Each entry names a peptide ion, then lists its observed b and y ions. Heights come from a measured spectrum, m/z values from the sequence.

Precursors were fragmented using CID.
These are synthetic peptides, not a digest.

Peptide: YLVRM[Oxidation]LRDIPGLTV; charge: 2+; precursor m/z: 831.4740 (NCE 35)
486.292	29	y5
532.324	36	b4
599.376	100	y6
643.866	14	y11^2+
665.869	7	b11^2+
714.403	93	y7
722.411	7	b12^2+
749.942	43	y13^2+
772.935	21	b13^2+
792.444	7	b6
1063.572	50	b8

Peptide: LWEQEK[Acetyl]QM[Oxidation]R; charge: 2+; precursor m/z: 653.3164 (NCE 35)
300.171	58	b2
322.154	19	y2
375.184	28	y5^2+
428.714	3	b6^2+
429.213	19	b3
439.213	5	y6^2+
450.213	47	y3
492.743	5	b7^2+
503.735	17	y7^2+
557.272	24	b4
566.261	6	b8^2+
596.774	47	y8^2+
620.318	100	y4
686.314	18	b5
749.361	55	y5
856.420	23	b6
877.420	66	y6
984.479	11	b7
1006.462	100	y7
1131.514	15	b8

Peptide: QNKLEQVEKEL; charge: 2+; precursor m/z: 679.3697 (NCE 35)
243.109	16	b2
261.145	3	y2
371.204	6	b3
373.208	3	y6^2+
389.239	19	y3
420.732	3	b7^2+
437.729	2	y7^2+
484.288	17	b4
485.254	12	b8^2+
494.271	3	y8^2+
518.282	20	y4
549.301	64	b9^2+
558.319	6	y9^2+
613.330	100	b5
615.340	44	y10^2+
617.350	16	y5
741.389	11	b6
745.409	9	y6
840.457	34	b7
874.452	9	y7
969.500	62	b8
987.536	8	y8
1097.595	27	b9
1229.674	16	y10

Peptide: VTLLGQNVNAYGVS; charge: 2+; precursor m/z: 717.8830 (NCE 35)
425.203	16	y4
427.292	11	b4
610.283	21	y6
612.372	32	b6
823.394	21	y8
825.483	26	b8
939.526	11	b9
1008.474	16	y10
1010.563	32	b10
1173.626	32	b11
1230.648	100	b12

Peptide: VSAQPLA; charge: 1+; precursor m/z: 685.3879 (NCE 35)
203.139	2	y2
258.145	3	b3
300.192	100	y3
386.203	82	b4
428.250	8	y4
483.256	8	b5
499.287	5	y5
586.320	4	y6
596.340	79	b6

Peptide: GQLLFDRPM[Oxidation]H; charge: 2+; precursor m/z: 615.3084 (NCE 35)
186.087	17	b2
299.171	43	b3
303.112	4	y2
336.150	3	y5^2+
400.165	16	y3
409.684	6	y6^2+
412.255	13	b4
464.256	2	b8^2+
466.226	24	y7^2+
522.768	59	y8^2+
537.774	4	b9^2+
556.266	69	y4
559.324	13	b5
586.798	6	y9^2+
671.293	42	y5
674.351	16	b6
818.361	100	y6
830.452	25	b7
927.505	9	b8
931.445	45	y7
1044.530	17	y8
1074.540	19	b9

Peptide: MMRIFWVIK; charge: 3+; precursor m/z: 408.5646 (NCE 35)
130.602	5	y2^2+
147.113	7	y1
180.136	2	y3^2+
260.197	5	y2
263.088	3	b2
266.640	2	b4^2+
273.176	7	y4^2+
340.175	8	b5^2+
346.710	4	y5^2+
359.265	10	y3
403.252	27	y6^2+
419.189	9	b3
433.214	9	b6^2+
481.303	19	y7^2+
482.748	5	b7^2+
532.273	3	b4
539.290	2	b8^2+
545.345	19	y4
546.823	100	y8^2+
679.342	5	b5
692.413	2	y5
865.421	2	b6
964.490	2	b7

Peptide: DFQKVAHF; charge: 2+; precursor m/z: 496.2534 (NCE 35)
166.086	11	y1
237.129	2	y4^2+
260.132	1	b4^2+
263.103	22	b2
303.145	30	y2
365.206	18	y6^2+
374.182	27	y3
391.161	39	b3
413.714	100	b7^2+
438.740	100	y7^2+
473.251	62	y4
519.256	6	b4
601.346	64	y5
618.325	14	b5
689.362	31	b6
729.404	33	y6
826.421	20	b7